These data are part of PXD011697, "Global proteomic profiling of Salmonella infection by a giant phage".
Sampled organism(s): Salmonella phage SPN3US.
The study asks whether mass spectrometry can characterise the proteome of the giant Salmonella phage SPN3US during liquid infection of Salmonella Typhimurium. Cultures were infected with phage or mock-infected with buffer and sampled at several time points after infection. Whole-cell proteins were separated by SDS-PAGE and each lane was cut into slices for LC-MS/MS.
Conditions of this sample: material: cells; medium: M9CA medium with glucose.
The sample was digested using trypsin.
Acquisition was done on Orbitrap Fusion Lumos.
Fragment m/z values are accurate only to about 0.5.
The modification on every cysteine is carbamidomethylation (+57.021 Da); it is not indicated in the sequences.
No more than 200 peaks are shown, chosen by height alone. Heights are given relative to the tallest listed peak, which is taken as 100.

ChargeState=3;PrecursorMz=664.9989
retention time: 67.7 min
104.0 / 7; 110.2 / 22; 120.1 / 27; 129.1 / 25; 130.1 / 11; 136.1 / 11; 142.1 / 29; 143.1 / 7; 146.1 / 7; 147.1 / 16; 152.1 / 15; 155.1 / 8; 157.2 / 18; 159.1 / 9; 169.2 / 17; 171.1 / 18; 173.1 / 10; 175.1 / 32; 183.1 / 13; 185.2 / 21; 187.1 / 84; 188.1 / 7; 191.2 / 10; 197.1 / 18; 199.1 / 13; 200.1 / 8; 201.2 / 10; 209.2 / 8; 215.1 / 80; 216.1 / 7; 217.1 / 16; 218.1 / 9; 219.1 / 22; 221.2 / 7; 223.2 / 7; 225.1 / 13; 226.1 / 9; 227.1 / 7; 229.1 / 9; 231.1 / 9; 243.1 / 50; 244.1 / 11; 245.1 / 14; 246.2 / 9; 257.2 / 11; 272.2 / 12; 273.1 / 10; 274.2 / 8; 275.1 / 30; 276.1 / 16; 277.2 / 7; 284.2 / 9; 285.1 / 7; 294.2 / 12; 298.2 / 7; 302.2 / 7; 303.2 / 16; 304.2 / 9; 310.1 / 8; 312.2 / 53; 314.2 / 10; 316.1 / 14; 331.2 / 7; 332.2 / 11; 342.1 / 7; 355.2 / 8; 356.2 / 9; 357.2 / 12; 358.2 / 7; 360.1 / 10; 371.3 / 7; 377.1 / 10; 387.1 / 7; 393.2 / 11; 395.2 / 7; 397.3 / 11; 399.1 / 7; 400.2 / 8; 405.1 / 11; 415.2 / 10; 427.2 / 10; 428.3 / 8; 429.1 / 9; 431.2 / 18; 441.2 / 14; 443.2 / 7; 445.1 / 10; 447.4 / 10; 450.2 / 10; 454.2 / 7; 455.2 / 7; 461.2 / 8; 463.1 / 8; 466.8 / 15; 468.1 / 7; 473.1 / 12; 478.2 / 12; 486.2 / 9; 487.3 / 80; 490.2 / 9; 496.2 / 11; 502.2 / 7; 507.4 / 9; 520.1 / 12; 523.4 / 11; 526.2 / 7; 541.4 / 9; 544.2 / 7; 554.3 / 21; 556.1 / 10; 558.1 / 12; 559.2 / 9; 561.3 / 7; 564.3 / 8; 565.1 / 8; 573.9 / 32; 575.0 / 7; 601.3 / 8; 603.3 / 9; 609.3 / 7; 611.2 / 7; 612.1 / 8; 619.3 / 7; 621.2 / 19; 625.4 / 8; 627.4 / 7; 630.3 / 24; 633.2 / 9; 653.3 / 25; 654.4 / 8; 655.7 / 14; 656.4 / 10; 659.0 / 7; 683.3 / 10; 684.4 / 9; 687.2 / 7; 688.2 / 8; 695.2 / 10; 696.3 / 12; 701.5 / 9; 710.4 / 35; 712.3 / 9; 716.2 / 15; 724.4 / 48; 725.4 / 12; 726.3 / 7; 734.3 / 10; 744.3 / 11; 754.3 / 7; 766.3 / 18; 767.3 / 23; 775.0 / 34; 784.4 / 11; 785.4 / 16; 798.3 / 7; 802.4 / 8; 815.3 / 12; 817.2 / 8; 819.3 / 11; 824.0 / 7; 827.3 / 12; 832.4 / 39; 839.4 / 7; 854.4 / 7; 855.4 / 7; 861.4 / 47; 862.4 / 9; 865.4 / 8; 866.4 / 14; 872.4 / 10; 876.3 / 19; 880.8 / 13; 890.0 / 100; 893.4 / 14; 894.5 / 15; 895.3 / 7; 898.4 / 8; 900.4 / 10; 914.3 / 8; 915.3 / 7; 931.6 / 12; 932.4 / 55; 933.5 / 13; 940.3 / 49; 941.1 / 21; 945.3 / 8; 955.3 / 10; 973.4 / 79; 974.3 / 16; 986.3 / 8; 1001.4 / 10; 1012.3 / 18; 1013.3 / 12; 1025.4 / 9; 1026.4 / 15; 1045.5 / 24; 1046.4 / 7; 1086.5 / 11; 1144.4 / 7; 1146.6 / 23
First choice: LTDDECLTIAHAVLEHR
Estimated confidence: very strong
Modifications: only the fixed ones; Chemical formula: C84H137N25O29S; Theoretical neutral mass: 1991.9735 Da; Precursor mass error: +0.7 ppm; Intensity explained: 33%; Bonds covered: 16 of 16; Species: Salmonella phage; Order not shown by the fragments: none
Identified fragments:
| m/z | ion |
|---|---|
| 175.1 | y1 |
| 187.1 | a2 |
| 197.1 | b2-H2O |
| 215.1 | b2 |
| 302.2 | a3 |
| 312.2 | y2 |
| 441.2 | y3 |
| 445.1 | b4 |
| 466.8 | y8^2+ |
| 523.4 | y9^2+ |
| 554.3 | y4 |
| 556.1 | b5-H2O |
| 573.9 | y10^2+ |
| 630.3 | y11^2+ |
| 653.3 | y5 |
| 654.4 | y5 isotope |
| 710.4 | y12^2+ |
| 716.2 | b6-H2O |
| 724.4 | y6 |
| 725.4 | y6 isotope |
| 734.3 | b6 |
| 775.0 | y13^2+ |
| 832.4 | y14^2+ |
| 861.4 | y7 |
| 862.4 | y7 isotope |
| 890.0 | y15^2+ |
| 932.4 | y8 |
| 933.5 | y8 isotope |
| 940.3 | y16^2+ |
| 1045.5 | y9 |
| 1046.4 | y9 isotope |
| 1146.6 | y10 |